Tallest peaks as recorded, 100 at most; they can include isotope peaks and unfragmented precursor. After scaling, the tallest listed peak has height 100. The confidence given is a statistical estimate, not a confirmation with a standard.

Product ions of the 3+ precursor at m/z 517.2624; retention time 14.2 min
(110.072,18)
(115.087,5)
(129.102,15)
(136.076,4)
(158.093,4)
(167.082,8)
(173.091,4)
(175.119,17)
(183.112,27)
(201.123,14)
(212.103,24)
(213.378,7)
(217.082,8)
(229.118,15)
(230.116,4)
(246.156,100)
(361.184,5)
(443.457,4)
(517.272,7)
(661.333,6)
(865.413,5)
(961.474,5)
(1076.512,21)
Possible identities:
1. LDPNVHEIRDDAR: 90%
Calculated mass: 1548.7645 Da
Mass error: +0.6 ppm
Matched intensity: 62%
Bond coverage: 4 of 12
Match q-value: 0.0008
Order not fixed by the main ion series: L1-D2, P3-D10
Fragment matches:
y2 246.156
int. PN 212.103
immonium H 110.072
y1 175.119
b2 229.118
a2 201.123
y11^2+ 661.333
y3 361.184
y1-NH3 158.093

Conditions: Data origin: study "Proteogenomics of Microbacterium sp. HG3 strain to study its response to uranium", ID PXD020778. Sample species: Microbacterium sp. Sample details: strain: HG3. The protease here was trypsin. The data come from Q Exactive HF.